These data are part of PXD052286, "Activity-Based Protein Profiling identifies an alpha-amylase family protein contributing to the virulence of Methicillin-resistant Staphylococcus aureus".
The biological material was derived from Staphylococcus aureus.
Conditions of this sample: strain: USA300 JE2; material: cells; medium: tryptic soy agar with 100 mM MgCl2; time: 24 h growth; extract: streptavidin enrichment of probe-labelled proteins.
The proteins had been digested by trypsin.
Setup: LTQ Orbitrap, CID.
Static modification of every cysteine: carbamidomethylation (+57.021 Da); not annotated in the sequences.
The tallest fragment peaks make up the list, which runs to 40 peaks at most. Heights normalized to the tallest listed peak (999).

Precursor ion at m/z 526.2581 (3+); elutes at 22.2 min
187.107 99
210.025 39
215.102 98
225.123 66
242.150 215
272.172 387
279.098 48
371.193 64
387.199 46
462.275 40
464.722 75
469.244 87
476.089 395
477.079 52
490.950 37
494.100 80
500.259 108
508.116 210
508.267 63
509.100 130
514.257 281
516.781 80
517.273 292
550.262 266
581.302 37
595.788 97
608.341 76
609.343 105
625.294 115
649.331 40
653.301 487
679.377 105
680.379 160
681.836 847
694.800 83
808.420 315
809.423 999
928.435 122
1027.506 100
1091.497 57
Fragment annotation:
272.172: y(2)
387.199: y(3)
550.262: y(4)
649.331: y(5)
625.294: y(10)++
681.836: y(11)++
215.102: b(2)
928.435: b(8)
464.722: b(8)++
1027.506: b(9)
514.257: b(9)++
595.788: b(10)++
653.301: b(11)++
187.107: a(2)
279.098: internal YD
Match: DVLNNDKEVYDPR
Match confidence: 0.99
Chemical formula: C67H105N19O25; Mass error: -0.3 ppm; Intensity explained: 44%; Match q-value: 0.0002; Protein: Fructose-bisphosphate aldolase (fba, P67477); Location: 246-258; Taxon: Staphylococcus aureus; Neutral mass: 1575.752 Da; Order not fixed by the main ion series: D1-V2, N4-E8, P12-R13